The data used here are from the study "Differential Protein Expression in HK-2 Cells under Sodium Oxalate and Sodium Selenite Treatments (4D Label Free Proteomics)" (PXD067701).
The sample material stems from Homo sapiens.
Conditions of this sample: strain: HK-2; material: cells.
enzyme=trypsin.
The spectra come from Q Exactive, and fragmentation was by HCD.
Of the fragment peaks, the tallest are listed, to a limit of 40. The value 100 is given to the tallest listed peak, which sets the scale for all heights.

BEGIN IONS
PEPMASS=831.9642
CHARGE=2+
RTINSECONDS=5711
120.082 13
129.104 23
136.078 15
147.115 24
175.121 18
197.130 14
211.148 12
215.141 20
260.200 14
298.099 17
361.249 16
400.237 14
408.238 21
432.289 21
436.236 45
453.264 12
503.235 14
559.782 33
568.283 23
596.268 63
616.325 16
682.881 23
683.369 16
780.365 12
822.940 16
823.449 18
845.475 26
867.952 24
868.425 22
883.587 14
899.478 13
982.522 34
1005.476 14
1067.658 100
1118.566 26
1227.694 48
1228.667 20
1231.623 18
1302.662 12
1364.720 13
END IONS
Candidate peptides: {"PLLDELHGFLQPQR": "moderate"}
Precursor neutral mass: 1661.914 Da
Fragment assignments:
immonium F	120.08
y1	175.12
b2	211.15
y3	400.24
p-H2O^2	822.94
p-NH3^2	823.45
y7	845.48
y8	982.52